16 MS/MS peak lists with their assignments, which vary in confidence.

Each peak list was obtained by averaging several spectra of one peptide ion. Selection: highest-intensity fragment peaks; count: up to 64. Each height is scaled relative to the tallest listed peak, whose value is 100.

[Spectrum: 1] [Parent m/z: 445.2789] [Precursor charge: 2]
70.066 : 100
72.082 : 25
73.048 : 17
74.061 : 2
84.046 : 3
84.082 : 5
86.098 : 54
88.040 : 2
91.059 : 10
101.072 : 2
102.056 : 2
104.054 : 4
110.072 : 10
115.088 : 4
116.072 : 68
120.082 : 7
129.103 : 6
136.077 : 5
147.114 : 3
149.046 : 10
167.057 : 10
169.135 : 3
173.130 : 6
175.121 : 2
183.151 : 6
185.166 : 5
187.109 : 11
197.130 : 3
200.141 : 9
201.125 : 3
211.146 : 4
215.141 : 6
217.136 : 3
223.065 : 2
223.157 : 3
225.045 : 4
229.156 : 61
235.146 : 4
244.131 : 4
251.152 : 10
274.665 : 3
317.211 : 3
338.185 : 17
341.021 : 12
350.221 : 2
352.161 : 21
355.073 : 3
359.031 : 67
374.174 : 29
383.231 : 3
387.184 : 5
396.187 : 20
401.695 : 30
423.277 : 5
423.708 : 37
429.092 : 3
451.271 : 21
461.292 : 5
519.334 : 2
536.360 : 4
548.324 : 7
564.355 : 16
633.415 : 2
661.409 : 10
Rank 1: LHSPLLIP
Probability: 0.99
Other contenders: none found
Assignments:
  116.072 y1
  229.156 y2
  251.152 b2
  338.185 b3
  548.324 b5
  274.665 b5++
  661.409 b6
  211.146 y2-H2O
  223.157 a2
  633.415 a6
  70.066 imm P
  86.098 imm L/I
  110.072 imm H

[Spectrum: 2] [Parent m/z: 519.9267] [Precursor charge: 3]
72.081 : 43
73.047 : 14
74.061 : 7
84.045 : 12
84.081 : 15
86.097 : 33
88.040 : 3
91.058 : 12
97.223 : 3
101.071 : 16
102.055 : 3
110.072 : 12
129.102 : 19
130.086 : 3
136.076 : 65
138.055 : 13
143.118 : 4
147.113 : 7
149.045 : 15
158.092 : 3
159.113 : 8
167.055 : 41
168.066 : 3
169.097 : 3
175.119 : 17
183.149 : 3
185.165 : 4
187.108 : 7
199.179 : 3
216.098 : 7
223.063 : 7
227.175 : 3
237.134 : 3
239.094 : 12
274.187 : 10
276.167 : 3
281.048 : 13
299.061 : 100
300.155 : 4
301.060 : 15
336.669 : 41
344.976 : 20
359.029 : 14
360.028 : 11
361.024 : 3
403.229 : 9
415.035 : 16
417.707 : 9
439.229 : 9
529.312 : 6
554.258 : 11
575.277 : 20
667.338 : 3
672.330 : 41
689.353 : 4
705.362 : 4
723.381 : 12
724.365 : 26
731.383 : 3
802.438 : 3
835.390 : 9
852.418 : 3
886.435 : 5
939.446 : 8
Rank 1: KHEIGSAYPGDEVR
Probability: 0.90
Other contenders: none found
Organism: Escherichia coli
Assignments:
  175.119 y1
  274.187 y2
  403.229 y3
  575.277 y5
  672.330 y6
  336.669 y6++
  835.390 y7
  723.381 b7
  886.435 b8
  158.092 y1-NH3
  705.362 b7-H2O
  216.098 internal-GSA
  300.155 internal-EIG
  72.081 imm V
  84.045 imm E-H2O
  84.081 imm K-NH3
  86.097 imm L/I
  88.040 imm D
  102.055 imm E
  110.072 imm H
  136.076 imm Y

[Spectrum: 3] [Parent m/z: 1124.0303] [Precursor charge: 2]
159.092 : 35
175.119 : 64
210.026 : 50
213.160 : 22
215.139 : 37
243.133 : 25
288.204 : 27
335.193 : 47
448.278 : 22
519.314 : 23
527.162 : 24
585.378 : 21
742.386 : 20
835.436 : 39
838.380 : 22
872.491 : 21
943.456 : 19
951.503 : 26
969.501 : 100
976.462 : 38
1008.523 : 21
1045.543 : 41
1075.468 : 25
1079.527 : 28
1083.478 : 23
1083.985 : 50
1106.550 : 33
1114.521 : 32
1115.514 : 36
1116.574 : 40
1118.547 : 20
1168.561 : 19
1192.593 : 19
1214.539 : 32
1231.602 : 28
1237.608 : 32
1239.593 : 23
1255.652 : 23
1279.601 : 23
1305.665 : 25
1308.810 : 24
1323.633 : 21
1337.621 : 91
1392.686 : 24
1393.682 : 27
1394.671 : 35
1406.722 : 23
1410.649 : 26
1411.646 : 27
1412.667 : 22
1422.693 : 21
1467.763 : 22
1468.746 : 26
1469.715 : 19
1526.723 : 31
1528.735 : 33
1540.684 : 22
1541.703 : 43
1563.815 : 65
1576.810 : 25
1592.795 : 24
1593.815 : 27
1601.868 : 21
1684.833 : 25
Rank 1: LC(cam)DEHGIVMIADEVQSGFAR
Probability: 0.90
Other contenders: none found
Organism: Escherichia coli
Assignments:
  175.119 y1
  1079.527 y10
  1192.593 y11
  1323.633 y12
  1422.693 y13
  1592.795 y15
  1168.561 b10
  1239.593 b11
  1305.665 y12-H2O
  1115.514 p-NH3++
  1593.815 y15 isotope

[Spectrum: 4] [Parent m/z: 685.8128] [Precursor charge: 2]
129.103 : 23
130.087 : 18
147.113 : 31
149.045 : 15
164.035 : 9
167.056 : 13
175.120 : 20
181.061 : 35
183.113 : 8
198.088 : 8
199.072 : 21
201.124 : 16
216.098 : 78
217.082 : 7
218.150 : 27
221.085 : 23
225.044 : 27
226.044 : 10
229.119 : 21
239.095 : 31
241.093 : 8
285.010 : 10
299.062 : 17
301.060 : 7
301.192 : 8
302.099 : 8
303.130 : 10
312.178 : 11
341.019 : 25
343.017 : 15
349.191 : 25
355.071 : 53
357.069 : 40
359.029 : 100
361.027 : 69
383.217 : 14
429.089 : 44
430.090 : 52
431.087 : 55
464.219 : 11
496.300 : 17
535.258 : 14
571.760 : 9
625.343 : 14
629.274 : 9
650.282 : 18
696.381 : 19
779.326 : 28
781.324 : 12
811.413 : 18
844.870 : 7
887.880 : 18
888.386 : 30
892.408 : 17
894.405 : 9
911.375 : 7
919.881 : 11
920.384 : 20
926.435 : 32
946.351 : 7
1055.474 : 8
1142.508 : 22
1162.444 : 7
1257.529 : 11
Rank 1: LDSEDDAELAHR
Probability: 0.99
Other contenders: none found
Assignments:
  175.120 y1
  312.178 y2
  383.217 y3
  496.300 y4
  625.343 y5
  696.381 y6
  811.413 y7
  926.435 y8
  1055.474 y9
  1142.508 y10
  571.760 y10++
  1257.529 y11
  629.274 y11++
  229.119 b2
  201.124 a2

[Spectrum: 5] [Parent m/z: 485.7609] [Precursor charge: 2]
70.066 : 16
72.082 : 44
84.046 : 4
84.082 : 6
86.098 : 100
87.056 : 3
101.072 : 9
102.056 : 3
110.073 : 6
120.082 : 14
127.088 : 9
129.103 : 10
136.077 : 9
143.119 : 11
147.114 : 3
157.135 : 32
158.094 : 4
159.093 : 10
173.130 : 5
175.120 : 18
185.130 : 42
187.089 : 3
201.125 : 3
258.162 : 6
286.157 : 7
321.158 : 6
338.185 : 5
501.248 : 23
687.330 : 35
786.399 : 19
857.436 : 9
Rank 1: LAVWYYR
Probability: 0.99
Other contenders: none found
Organism: Escherichia coli
Assignments:
  175.120 y1
  338.185 y2
  501.248 y3
  687.330 y4
  786.399 y5
  857.436 y6
  185.130 b2
  158.094 y1-NH3
  321.158 y2-NH3
  157.135 a2
  258.162 internal-VW-CO
  286.157 internal-VW
  72.082 imm V
  86.098 imm L/I
  136.077 imm Y
  159.093 imm W

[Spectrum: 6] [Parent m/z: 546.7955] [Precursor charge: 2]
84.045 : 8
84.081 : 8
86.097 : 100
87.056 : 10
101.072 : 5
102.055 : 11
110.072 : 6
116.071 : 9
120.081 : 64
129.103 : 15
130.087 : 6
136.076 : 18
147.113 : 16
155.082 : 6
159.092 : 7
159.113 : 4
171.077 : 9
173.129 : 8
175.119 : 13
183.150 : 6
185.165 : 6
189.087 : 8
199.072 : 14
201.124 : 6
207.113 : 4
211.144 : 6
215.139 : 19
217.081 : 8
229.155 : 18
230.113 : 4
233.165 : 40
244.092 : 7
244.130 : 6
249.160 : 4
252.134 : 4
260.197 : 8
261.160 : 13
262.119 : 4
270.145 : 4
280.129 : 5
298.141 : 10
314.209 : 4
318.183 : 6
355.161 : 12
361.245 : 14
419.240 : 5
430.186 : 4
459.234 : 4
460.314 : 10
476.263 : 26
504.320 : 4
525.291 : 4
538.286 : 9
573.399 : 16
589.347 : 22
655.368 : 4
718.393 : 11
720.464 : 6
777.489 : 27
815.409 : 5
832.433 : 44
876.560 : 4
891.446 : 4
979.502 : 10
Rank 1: LFNELGPRF
Probability: 0.99
Other contenders: none found
Organism: Escherichia coli
Assignments:
  419.240 y3
  476.263 y4
  589.347 y5
  718.393 y6
  832.433 y7
  979.502 y8
  261.160 b2
  459.234 y4-NH3
  815.409 y7-NH3
  233.165 a2
  538.286 p-NH3++
  155.082 internal-GP
  244.092 internal-NE
  262.119 internal-FN
  84.045 imm E-H2O
  86.097 imm L/I
  87.056 imm N
  102.055 imm E
  120.081 imm F

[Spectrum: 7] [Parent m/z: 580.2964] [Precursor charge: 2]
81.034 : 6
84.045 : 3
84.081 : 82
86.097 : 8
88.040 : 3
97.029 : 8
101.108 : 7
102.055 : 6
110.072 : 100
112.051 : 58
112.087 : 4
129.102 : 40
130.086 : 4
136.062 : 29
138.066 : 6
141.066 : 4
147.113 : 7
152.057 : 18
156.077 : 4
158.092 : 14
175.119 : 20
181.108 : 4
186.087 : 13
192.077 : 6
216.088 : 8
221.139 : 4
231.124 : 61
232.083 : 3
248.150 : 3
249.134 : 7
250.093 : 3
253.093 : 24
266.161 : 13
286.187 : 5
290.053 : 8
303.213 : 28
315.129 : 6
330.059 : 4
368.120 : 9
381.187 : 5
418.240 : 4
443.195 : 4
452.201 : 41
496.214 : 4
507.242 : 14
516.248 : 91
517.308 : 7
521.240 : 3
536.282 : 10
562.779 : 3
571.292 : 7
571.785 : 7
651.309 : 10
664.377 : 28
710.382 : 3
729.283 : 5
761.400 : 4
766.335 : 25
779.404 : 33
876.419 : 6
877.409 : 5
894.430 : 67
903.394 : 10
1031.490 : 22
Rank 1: no reliable match

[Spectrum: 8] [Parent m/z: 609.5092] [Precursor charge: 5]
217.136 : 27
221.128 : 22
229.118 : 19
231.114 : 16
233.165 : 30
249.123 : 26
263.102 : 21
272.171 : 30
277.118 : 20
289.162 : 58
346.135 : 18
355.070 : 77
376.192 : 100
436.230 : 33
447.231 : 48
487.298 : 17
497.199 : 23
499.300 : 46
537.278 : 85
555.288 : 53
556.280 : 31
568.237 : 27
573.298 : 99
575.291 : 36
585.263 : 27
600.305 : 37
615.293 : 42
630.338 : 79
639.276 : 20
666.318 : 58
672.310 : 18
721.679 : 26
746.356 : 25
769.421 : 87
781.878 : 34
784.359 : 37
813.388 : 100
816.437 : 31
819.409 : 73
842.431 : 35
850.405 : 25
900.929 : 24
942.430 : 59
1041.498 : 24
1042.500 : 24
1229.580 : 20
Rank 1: KVSGNSPVIFDVTHALQC(cam)RDPFGAASGGR
Probability: 0.90
Other contenders: none found
Organism: Escherichia coli
Assignments:
  289.162 y3
  376.192 y4
  447.231 y5
  575.291 y7
  819.409 y9
  746.356 y14++
  781.878 y15++
  850.405 y16++
  900.929 y17++
  573.298 b6
  769.421 b8
  555.288 b6-H2O
  263.102 internal-FD
  346.135 internal-SGNS

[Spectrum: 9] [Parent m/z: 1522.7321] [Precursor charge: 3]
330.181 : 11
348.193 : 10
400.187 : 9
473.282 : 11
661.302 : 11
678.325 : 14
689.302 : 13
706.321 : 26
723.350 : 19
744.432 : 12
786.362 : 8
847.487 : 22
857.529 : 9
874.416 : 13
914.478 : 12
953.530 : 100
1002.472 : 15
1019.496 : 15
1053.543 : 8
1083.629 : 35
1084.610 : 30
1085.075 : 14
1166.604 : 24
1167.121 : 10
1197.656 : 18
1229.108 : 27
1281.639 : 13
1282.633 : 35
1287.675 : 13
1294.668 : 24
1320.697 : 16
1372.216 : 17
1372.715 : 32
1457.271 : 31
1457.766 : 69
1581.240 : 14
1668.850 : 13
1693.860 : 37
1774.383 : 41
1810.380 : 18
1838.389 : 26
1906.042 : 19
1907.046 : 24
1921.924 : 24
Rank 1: LFSFNN(deam)PAGAC(cam)PTC(cam)DGLGVQQYFDPDRVIQNPELSLAGGAIR
Probability: 0.45
Other contenders: LFSFN(deam)NPAGAC(cam)PTC(cam)DGLGVQQYFDPDRVIQNPELSLAGGAIR [0.40]
Too few site-determining ions to place the modification firmly.
Organism: Escherichia coli
Assignments for the first candidate:
  473.282 y5
  744.432 y8
  857.529 y9
  1083.629 y11
  1197.656 y12
  847.487 y16++
  1906.042 y18
  953.530 y18++
  1084.610 y20++
  1372.216 y25++
  1457.271 y27++
  1693.860 y31++
  1921.924 y36++
  348.193 b3
  330.181 b3-H2O
  706.321 b6-H2O
  874.416 b8-H2O
  1002.472 b10-H2O
  1372.715 y25++ isotope
  1457.766 y27++ isotope
  1907.046 y18 isotope

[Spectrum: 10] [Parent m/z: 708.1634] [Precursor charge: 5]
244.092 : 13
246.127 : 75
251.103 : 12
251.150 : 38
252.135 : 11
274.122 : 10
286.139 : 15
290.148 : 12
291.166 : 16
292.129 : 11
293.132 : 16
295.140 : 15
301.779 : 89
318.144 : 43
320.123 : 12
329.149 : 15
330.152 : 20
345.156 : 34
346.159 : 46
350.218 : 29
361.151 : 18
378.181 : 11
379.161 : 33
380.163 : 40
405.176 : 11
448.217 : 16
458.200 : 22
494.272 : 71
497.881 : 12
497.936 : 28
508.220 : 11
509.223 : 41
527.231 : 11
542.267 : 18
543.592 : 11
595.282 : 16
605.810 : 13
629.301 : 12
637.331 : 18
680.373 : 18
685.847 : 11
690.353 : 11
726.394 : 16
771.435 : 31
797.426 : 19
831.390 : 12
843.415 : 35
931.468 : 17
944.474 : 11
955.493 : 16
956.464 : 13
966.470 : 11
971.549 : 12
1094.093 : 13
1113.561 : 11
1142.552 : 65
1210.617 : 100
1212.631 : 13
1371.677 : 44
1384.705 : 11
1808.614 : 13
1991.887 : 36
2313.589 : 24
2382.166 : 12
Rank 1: LHVTQHNTPDGGIPTIGLPGYSAPSAGTAALNHSGK
Probability: 0.90
Other contenders: none found
Organism: Escherichia coli
Assignments:
  291.166 y3
  542.267 y5
  726.394 y7
  797.426 y8
  955.493 y10
  1113.561 y12
  1210.617 y13
  605.810 y13++
  843.415 y18++
  251.150 b2
  350.218 b3
  931.468 b8
  629.301 b12++
  685.847 b13++
  318.144 internal-PGY
  379.161 internal-GYSA
  380.163 internal-QHN
  405.176 internal-PGYS

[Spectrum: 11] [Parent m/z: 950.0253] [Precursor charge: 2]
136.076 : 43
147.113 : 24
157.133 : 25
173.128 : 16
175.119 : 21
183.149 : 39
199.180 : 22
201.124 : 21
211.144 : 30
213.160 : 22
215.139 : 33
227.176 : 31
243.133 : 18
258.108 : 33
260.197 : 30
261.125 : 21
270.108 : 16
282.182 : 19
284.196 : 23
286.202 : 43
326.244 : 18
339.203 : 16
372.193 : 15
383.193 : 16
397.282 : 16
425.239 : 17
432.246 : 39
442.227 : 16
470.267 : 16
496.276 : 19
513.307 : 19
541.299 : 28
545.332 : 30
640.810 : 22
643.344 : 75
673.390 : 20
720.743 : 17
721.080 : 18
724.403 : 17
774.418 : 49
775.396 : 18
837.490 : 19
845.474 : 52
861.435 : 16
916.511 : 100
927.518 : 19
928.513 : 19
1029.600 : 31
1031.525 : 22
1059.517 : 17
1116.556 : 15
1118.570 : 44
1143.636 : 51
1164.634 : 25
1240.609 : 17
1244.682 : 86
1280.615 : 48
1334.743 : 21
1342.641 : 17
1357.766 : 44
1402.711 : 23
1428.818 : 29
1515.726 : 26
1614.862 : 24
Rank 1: LAVGEALTN(deam)IAATQIGDIK
Probability: 0.99
Other contenders: none found
Organism: Escherichia coli
Assignments:
  147.113 y1
  260.197 y2
  432.246 y4
  545.332 y5
  673.390 y6
  845.474 y8
  916.511 y9
  1029.600 y10
  284.196 b3
  470.267 b5
  541.299 b6
  157.133 a2
  513.307 a6
  258.108 internal-GEA
  372.193 internal-AATQ

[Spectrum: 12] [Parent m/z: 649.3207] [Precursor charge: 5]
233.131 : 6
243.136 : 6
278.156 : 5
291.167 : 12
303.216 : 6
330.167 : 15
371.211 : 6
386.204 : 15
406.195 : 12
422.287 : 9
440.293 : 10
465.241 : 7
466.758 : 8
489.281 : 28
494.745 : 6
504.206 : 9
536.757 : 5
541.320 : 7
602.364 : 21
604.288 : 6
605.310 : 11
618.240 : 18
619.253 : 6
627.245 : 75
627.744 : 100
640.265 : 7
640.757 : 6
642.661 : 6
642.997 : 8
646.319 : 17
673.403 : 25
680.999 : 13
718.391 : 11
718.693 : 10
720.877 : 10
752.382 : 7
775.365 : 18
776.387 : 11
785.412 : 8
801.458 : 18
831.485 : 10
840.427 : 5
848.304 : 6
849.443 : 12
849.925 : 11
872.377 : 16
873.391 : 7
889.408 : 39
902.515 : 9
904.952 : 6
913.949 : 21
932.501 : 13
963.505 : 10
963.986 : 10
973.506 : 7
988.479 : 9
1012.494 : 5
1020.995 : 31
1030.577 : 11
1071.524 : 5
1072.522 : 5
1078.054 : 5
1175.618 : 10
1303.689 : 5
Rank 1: KQEPYENVTLDVEEQHQGSVMQALGERK
Probability: 0.99
Other contenders: none found
Organism: Escherichia coli
Assignments:
  303.216 y2
  489.281 y4
  602.364 y5
  673.403 y6
  801.458 y7
  932.501 y8
  466.758 y8++
  1175.618 y11
  1303.689 y12
  720.877 y13++
  849.443 y15++
  913.949 y16++
  642.661 y17+++
  1020.995 y18++
  680.999 y18+++
  718.693 y19+++
  752.382 y20+++
  785.412 y21+++
  386.204 b3
  646.319 b5
  775.365 b6
  889.408 b7
  988.479 b8
  494.745 b8++
  776.387 y14-NH3++
  840.427 y15-H2O++
  904.952 y16-H2O++
  1012.494 y18-NH3++
  465.241 b4-H2O
  233.131 b4-H2O++
  872.377 b7-NH3
  1071.524 b9-H2O
  536.757 b9-NH3++
  330.167 internal-TLD
  504.206 internal-PYEN
  642.997 y17+++ isotope
  873.391 b7-NH3 isotope
  1072.522 b9-H2O isotope

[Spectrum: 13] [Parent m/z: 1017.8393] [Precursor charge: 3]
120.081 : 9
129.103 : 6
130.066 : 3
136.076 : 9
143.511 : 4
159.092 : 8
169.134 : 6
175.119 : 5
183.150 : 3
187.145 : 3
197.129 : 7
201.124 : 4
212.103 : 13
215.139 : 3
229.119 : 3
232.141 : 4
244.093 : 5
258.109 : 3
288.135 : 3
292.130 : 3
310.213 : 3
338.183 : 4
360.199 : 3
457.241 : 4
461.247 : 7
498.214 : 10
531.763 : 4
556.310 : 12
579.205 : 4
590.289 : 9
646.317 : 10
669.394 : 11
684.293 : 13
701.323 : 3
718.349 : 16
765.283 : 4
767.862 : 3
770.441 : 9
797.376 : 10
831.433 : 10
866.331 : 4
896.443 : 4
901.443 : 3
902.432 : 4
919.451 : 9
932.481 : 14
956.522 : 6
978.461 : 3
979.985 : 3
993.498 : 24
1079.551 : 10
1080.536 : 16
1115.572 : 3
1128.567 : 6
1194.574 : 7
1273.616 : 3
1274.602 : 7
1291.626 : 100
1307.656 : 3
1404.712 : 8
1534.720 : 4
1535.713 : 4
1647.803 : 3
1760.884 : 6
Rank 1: KQEAVLTWGDYQDLLPNSPVLWC(cam)YR
Probability: 0.99
Other contenders: none found
Assignments:
  175.119 y1
  338.183 y2
  498.214 y3
  684.293 y4
  797.376 y5
  896.443 y6
  993.498 y7
  1080.536 y8
  1194.574 y9
  1404.712 y11
  457.241 b4
  556.310 b5
  669.394 b6
  770.441 b7
  956.522 b8
  1128.567 b10
  1291.626 b11
  646.317 b11++
  1534.720 b13
  767.862 b13++
  1647.803 b14
  1760.884 b15
  531.763 y8-H2O++
  120.081 b2-H2O++
  1273.616 b11-H2O
  1274.602 b11-NH3
  169.134 internal-PV-CO
  187.145 internal-LT-CO
  197.129 internal-PV
  201.124 internal-DL-CO
  212.103 internal-PN
  215.139 internal-LT
  229.119 internal-DL
  244.093 internal-QD
  258.109 internal-QE
  288.135 internal-TW
  292.130 internal-YQ
  310.213 internal-PVL
  136.076 imm Y
  159.092 imm W
  1535.713 b13 isotope

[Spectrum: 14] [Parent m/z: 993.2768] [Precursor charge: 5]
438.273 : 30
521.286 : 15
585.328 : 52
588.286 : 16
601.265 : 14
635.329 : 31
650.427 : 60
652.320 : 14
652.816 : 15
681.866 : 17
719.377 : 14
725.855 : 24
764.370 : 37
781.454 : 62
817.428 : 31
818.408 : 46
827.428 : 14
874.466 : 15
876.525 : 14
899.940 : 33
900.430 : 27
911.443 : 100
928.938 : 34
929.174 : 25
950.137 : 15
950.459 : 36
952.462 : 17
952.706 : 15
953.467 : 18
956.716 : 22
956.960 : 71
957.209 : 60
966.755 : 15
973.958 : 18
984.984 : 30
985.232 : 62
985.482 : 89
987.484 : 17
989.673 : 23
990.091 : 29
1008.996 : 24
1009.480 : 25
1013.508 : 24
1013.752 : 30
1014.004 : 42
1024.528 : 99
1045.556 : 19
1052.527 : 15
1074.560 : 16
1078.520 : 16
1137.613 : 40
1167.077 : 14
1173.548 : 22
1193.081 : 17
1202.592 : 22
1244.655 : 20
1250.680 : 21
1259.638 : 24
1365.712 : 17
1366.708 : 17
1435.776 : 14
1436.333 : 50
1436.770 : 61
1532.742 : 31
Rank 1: KQWHETLHDQFGQYFAVDN(deam)VLYHEKTDHQ(deam)DLIIFENAAFGR
Probability: 0.60
Other contenders: KQWHETLHDQFGQ(deam)YFAVDN(deam)VLYHEKTDHQDLIIFENAAFGR [0.20]
Too few site-determining ions to place the modification firmly.
Organism: Escherichia coli
Assignments for the first candidate:
  521.286 y5
  635.329 y6
  764.370 y7
  911.443 y8
  1024.528 y9
  1137.613 y10
  1250.680 y11
  1365.712 y12
  1259.638 y21++
  1366.708 y23++
  588.286 b9++
  652.320 b10++
  725.855 b11++
  818.408 b13++
  899.940 b14++
  1008.996 b16++
  1173.548 b19++
  953.467 b23+++
  989.673 p-H2O^5
  652.816 b10++ isotope
  900.430 b14++ isotope

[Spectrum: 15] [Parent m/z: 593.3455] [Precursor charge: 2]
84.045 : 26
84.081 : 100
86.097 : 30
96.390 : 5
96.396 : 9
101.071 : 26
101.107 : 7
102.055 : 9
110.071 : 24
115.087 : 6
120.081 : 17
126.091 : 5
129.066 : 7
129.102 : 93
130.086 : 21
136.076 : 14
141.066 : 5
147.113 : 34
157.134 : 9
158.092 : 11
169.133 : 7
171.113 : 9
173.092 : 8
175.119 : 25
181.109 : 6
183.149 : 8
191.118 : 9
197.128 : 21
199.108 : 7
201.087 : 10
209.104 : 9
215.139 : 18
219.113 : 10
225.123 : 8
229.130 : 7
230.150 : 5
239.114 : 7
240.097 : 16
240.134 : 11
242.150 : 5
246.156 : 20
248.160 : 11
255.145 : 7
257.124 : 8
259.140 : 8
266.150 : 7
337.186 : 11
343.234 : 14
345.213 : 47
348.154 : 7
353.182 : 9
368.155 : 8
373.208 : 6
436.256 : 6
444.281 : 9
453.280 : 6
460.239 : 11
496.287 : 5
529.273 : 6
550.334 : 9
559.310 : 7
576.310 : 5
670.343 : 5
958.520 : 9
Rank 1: KVALQSDTPVK
Probability: 0.90
Other contenders: none found
Assignments:
  147.113 y1
  343.234 y3
  444.281 y4
  559.310 y5
  958.520 y9
  129.102 y1-H2O
  130.086 y1-NH3
  101.107 a1
  84.045 imm Q-NH3
  84.081 imm K-NH3
  86.097 imm L/I
  101.071 imm Q

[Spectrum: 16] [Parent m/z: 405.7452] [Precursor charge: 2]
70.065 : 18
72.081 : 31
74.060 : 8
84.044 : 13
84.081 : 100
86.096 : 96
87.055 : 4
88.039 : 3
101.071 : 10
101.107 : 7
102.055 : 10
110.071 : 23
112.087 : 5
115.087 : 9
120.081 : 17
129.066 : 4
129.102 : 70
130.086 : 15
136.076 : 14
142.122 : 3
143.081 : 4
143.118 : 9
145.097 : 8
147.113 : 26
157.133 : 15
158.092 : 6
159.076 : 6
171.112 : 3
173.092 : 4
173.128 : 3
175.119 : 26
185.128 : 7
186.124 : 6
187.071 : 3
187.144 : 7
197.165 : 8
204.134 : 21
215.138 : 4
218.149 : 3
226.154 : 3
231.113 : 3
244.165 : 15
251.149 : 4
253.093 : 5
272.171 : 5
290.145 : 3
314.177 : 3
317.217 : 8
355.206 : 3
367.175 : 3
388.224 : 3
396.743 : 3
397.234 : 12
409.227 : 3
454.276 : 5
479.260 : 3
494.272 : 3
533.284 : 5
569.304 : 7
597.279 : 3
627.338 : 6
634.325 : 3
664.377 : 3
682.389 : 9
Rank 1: KLDHLGK
Probability: 0.99
Other contenders: none found
Organism: Escherichia coli
Assignments:
  147.113 y1
  204.134 y2
  317.217 y3
  454.276 y4
  569.304 y5
  682.389 y6
  494.272 b4
  664.377 b6
  129.102 y1-H2O
  130.086 y1-NH3
  186.124 y2-H2O
  101.107 a1
  396.743 p-H2O++
  397.234 p-NH3++
  479.260 internal-LDHL
  84.081 imm K-NH3
  86.096 imm L/I
  88.039 imm D
  110.071 imm H

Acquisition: Biological source: Escherichia coli. Precursor fragmentation: HCD.